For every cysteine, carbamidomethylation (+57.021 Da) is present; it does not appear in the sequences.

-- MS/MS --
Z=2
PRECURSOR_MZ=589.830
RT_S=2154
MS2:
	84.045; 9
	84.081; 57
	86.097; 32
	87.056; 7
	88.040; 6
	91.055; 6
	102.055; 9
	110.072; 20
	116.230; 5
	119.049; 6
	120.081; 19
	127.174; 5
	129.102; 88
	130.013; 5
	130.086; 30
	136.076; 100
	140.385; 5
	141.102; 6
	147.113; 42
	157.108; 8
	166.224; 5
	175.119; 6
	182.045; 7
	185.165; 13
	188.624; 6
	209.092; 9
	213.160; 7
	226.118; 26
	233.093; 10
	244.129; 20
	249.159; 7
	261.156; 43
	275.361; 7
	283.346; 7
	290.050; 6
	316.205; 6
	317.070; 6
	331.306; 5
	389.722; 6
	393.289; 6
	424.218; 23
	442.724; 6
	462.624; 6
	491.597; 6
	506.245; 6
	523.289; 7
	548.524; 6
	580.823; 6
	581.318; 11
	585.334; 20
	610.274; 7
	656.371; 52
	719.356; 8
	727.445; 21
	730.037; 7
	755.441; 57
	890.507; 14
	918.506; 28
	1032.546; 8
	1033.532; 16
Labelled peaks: imm. E-H2O = 84.05, imm. K-NH3 = 84.08, imm. L/I = 86.10, imm. N = 87.06, imm. E = 102.06, y_1-H2O = 129.10, y_1-NH3 = 130.09, imm. Y = 136.08, y_1 = 147.11, VI-CO internal = 185.17, VI internal = 213.16, y_2-NH3 = 244.13, y_2 = 261.16, y_3 = 424.22, y_4 = 523.29, precursor-H2O²⁺ = 580.82, precursor-NH3²⁺ = 581.32, b_5 = 585.33, b_6 = 656.37, a_7 = 727.45, b_7 = 755.44, a_8 = 890.51, b_8 = 918.51, b_9 = 1032.55
First choice: RSVIEAVYNK - 0.99
Mods: none
Chemical formula: C52H87N15O16
Bonds covered: 5 of 9
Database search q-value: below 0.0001
Observed mass: 1177.645 Da
Residues the ladder does not order: R1-E5

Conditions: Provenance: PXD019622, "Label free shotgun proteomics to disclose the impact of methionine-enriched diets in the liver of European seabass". This one is from Dicentrarchus labrax. Conditions of this sample: material: liver; time: 85 days of feeding. The proteins underwent trypsin digestion. Spectra from Q Exactive.